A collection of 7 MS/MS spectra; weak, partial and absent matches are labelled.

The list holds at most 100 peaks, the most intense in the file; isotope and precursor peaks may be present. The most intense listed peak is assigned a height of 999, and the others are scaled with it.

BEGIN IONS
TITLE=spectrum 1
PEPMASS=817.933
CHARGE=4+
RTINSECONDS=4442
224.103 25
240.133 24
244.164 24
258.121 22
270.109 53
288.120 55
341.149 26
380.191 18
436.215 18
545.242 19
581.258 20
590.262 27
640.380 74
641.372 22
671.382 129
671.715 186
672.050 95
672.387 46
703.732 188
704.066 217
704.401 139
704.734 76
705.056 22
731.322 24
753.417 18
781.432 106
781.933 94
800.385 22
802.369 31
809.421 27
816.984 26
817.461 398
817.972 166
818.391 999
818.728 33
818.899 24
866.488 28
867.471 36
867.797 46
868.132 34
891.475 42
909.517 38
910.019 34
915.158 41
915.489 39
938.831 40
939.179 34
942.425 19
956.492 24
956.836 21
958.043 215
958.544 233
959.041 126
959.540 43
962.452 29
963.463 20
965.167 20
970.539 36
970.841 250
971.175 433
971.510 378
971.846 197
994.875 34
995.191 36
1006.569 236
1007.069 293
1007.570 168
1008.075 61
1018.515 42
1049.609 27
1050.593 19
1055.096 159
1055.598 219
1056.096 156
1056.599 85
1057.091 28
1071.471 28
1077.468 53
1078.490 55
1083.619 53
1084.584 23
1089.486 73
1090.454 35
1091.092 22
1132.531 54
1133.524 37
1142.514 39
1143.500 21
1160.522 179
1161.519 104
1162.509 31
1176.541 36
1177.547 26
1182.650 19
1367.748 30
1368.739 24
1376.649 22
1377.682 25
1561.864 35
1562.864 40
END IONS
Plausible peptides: {"ESAAPAAAPTAEAPPPSVVTRPEPQALPSPAIR with a sodium ion in place of a proton (+21.982 Da) (unlocalised)": "40%"}
Interpreted peaks: 240.133 = int(AAP) | 270.109 = b3-18 | 288.120 = b3 | 341.149 = b4-18 | 640.380 = y6 | 671.382 = y19^3 | 671.715 = y19^3 isotope | 672.050 = y19^3 2nd isotope | 672.387 = y19^3 3rd isotope | 703.732 = y20^3 | 704.066 = y20^3 isotope | 704.401 = y20^3 2nd isotope | 704.734 = y20^3 3rd isotope | 867.471 = y25^3 | 909.517 = y17^2 | 910.019 = y17^2 isotope | 958.043 = y18^2 | 958.544 = y18^2 isotope | 959.041 = y18^2 2nd isotope | 959.540 = y18^2 3rd isotope | 970.841 = y29^3 | 971.175 = y29^3 isotope | 971.510 = y29^3 2nd isotope | 971.846 = y29^3 3rd isotope | 1006.569 = y19^2 | 1007.069 = y19^2 isotope | 1007.570 = y19^2 2nd isotope | 1008.075 = y19^2 3rd isotope | 1049.609 = y10 | 1055.096 = y20^2 | 1055.598 = y20^2 isotope | 1056.096 = y20^2 2nd isotope | 1056.599 = y20^2 3rd isotope | 1071.471 = b12-18 | 1089.486 = b12 | 1132.531 = a13 | 1133.524 = a13 isotope | 1142.514 = b13-18 | 1160.522 = b13 | 1161.519 = b13 isotope

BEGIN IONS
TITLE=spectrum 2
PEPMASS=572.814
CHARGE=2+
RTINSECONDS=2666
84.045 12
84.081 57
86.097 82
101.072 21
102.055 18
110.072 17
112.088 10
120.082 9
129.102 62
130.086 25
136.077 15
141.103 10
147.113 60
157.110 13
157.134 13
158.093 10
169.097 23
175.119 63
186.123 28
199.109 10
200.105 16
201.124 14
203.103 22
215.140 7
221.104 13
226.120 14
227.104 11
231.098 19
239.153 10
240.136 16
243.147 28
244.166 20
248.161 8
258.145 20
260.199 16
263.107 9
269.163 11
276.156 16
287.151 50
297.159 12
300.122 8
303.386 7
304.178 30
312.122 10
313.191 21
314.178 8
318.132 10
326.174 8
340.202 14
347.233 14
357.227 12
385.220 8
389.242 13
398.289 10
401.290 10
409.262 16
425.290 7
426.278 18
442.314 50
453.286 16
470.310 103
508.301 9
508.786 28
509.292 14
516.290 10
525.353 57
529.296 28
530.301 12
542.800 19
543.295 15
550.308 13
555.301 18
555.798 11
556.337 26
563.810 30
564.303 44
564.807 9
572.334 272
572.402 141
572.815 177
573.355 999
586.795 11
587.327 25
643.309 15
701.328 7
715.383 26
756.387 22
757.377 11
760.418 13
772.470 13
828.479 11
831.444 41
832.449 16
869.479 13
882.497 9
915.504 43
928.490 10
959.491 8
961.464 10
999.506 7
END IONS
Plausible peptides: {"(+57.02)-GAKAEEILEK": "60%"}
Interpreted peaks: 84.045 = imm. E-18 | 84.081 = imm. K-17 | 86.097 = imm. L/I | 102.055 = imm. E | 129.102 = y1-18 | 130.086 = y1-17 | 147.113 = y1 | 158.093 = a2 | 258.145 = y2-18 | 276.156 = y2 | 297.159 = b3-17 | 314.178 = b3 | 357.227 = a4 | 385.220 = b4 | 389.242 = y3 | 563.810 = precursor-18^2 | 564.303 = precursor-17^2 | 564.807 = precursor-17^2 isotope | 572.815 = precursor^2 | 643.309 = b6 | 756.387 = b7 | 760.418 = y6 | 831.444 = y7 | 832.449 = y7 isotope | 869.479 = b8

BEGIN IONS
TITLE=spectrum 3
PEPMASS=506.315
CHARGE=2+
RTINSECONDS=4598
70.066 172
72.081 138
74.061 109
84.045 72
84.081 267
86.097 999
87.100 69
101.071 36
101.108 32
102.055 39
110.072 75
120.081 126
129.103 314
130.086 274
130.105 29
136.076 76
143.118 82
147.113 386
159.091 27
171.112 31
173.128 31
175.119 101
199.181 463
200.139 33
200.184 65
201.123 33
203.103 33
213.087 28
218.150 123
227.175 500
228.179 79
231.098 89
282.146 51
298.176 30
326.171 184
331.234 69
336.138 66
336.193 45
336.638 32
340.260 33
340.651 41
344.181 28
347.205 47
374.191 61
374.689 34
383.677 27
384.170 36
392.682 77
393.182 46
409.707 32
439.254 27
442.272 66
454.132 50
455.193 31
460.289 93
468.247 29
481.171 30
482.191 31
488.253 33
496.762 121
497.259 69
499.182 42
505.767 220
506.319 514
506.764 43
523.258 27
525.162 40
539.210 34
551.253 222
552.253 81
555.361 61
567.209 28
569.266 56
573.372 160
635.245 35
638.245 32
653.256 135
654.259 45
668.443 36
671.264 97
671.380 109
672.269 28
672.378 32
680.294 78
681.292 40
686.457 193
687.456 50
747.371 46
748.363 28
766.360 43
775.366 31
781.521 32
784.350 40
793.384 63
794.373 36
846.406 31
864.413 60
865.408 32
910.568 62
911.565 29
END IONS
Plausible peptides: not identified

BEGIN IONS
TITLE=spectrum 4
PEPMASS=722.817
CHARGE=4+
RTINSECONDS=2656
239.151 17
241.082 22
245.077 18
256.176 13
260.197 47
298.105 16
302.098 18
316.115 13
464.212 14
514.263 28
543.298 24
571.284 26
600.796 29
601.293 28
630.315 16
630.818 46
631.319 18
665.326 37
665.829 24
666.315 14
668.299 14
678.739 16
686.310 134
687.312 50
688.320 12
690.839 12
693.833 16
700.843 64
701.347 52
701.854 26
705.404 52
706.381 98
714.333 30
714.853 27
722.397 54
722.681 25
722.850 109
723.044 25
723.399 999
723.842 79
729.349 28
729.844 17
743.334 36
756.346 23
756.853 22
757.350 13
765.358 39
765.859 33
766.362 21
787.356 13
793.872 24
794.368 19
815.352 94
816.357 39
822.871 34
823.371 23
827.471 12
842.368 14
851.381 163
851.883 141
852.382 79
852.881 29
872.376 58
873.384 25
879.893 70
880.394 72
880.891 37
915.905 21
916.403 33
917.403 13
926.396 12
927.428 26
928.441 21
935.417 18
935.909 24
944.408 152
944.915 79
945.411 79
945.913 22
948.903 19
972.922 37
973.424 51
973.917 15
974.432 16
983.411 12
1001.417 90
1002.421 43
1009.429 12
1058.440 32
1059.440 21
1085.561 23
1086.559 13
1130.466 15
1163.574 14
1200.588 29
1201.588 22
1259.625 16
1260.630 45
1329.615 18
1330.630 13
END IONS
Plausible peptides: no peptide assigned

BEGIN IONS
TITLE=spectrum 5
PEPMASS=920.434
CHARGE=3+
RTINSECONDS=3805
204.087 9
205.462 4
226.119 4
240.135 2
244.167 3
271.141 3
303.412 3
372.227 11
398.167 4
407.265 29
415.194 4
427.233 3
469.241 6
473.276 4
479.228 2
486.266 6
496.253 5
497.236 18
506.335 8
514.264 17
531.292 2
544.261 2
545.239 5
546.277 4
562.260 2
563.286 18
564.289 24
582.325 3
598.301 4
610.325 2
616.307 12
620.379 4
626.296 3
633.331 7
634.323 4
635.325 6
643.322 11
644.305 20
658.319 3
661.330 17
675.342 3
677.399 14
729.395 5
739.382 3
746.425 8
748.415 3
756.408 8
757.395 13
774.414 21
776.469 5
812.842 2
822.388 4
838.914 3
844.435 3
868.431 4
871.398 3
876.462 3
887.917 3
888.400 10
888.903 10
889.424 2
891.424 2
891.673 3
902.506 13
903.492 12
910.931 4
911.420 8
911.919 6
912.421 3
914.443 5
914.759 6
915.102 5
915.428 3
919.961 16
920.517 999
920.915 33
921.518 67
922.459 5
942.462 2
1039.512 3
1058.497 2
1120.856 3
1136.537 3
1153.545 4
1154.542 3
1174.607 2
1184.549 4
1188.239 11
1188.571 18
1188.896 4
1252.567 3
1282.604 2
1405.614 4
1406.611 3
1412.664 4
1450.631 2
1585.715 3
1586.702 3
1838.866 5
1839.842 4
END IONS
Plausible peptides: {"KQTMGFEVPGVSSEEN(+0.98)GHSFHTPQK": "90%"}
Interpreted peaks: 240.135 = b2-17 | 372.227 = y3 | 473.276 = y4 | 546.277 = b5 | 610.325 = y5 | 675.342 = b6-18 | 739.382 = y6-18 | 757.395 = y6 | 822.388 = b7 | 844.435 = y7 | 871.398 = y16^2 | 910.931 = y17-18^2 | 911.420 = y17-17^2 | 911.919 = y17-17^2 isotope | 912.421 = y17-17^2 2nd isotope | 914.443 = precursor-18^3 | 914.759 = precursor-17^3 | 1058.497 = b10-17 | 1136.537 = y10-17 | 1153.545 = y10 | 1154.542 = y10 isotope | 1174.607 = b11 | 1282.604 = y11 | 1585.715 = y14 | 1838.866 = y17

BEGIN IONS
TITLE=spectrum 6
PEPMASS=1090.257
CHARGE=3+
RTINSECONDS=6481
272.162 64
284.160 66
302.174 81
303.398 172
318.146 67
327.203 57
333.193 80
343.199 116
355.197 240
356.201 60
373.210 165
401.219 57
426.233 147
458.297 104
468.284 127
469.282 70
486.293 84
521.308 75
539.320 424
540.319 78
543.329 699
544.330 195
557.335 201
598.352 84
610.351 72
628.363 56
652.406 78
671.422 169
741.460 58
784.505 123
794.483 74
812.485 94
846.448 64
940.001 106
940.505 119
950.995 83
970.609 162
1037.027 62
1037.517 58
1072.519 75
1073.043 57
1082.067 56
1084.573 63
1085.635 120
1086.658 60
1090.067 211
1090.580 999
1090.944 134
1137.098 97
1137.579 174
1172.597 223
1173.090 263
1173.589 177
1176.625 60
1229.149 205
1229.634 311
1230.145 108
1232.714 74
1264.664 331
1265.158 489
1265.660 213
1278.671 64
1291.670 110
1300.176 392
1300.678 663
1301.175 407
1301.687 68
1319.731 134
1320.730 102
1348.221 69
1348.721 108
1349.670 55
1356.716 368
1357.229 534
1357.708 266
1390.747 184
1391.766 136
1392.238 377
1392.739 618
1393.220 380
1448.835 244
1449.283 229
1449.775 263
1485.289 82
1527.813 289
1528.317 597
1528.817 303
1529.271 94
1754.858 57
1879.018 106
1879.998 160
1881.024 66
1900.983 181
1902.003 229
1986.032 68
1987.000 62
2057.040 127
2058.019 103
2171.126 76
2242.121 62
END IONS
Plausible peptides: {"TISALAIAALAEAATPYGIESFDSVLKPLWK, carrying a sodium ion in place of a proton (+21.982 Da) at an undetermined site": "90%"}
Interpreted peaks: 272.162 = int(ISA) | 284.160 = b3-18 | 302.174 = b3 | 318.146 = int(PYG) | 327.203 = int(AIAA) | 333.193 = y2 | 343.199 = int(SALA) | 355.197 = b4-18 | 356.201 = b4-18 isotope | 373.210 = b4 | 458.297 = a5 | 468.284 = b5-18 | 486.293 = b5 | 539.320 = b6-18 | 540.319 = b6-18 isotope | 543.329 = y4 | 544.330 = y4 isotope | 557.335 = b6 | 652.406 = b7-18 | 671.422 = y5 | 741.460 = b8 | 784.505 = y6 | 794.483 = b9-18 | 812.485 = b9 | 940.001 = y16^2 | 940.505 = y16^2 isotope | 970.609 = y8 | 1084.573 = precursor-17^3 | 1085.635 = y9 | 1137.098 = y20^2 | 1172.597 = y21^2 | 1173.090 = y21^2 isotope | 1173.589 = y21^2 2nd isotope | 1229.149 = y22^2 | 1232.714 = y10 | 1264.664 = y23^2 | 1265.158 = y23^2 isotope | 1265.660 = y23^2 2nd isotope | 1291.670 = y24-17^2 | 1300.176 = y24^2 | 1300.678 = y24^2 isotope | 1301.175 = y24^2 2nd isotope | 1301.687 = y24^2 3rd isotope | 1319.731 = y11 | 1320.730 = y11 isotope | 1348.221 = y25-17^2 | 1348.721 = y25-17^2 isotope | 1356.716 = y25^2 | 1357.229 = y25^2 isotope | 1390.747 = b15 | 1392.238 = y26^2 | 1392.739 = y26^2 isotope | 1527.813 = y29^2 | 1528.317 = y29^2 isotope | 1528.817 = y29^2 2nd isotope | 1879.018 = y16

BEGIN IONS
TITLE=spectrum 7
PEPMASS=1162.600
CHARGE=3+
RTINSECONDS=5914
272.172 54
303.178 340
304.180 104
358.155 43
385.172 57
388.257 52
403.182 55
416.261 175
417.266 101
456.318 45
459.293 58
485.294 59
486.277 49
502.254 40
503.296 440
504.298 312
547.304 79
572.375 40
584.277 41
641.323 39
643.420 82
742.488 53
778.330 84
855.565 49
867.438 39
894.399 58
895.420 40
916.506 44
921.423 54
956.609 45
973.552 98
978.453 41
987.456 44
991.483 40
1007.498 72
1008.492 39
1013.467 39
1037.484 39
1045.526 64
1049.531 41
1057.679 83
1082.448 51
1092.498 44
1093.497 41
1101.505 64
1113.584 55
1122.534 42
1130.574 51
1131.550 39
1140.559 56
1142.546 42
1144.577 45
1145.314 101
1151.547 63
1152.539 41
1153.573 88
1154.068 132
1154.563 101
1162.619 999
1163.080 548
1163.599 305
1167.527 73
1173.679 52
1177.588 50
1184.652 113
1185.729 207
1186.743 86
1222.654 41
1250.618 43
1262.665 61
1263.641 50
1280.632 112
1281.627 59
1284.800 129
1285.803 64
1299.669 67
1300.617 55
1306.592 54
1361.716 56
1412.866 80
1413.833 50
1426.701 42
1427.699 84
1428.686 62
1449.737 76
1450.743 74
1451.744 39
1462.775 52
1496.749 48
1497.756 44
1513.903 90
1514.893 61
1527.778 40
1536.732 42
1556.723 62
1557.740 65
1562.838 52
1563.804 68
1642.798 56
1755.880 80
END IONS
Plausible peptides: {"KPHDIFEANDLFENGNMTQVQTTLVALAGLAK": "99%"}
Interpreted peaks: 388.257 = y4 | 459.293 = y5 | 572.375 = y6 | 584.277 = b10^2 | 643.420 = y7 | 742.488 = y8 | 855.565 = y9 | 867.438 = b7 | 921.423 = b16^2 | 956.609 = y10 | 978.453 = b17-17^2 | 1037.484 = b18^2 | 1057.679 = y11 | 1092.498 = b19-18^2 | 1101.505 = b19^2 | 1142.546 = b20-17^2 | 1167.527 = b10 | 1185.729 = y12 | 1186.743 = y12 isotope | 1280.632 = b11 | 1281.627 = b11 isotope | 1284.800 = y13 | 1285.803 = y13 isotope | 1412.866 = y14 | 1427.699 = b12 | 1513.903 = y15 | 1556.723 = b13

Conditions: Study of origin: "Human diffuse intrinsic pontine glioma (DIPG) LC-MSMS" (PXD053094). The sample was sourced from Homo sapiens. The study examines how H3.3K27M oncohistones drive CREB5/ID1 expression to sustain stem-like states in diffuse intrinsic pontine glioma cells, and how CREB5 cooperates with BRG1. Flag-tag immunoprecipitation coupled with mass spectrometry was used to identify interaction partners of a Flag-tagged bait, compared with an empty-vector control. Sample details: material: anti-Flag immunoprecipitate from whole-cell lysate; extract: Flag affinity pull-down, SDS-PAGE gel bands. enzyme=trypsin. The instrument was Q Exactive HF, and the fragmentation method was HCD.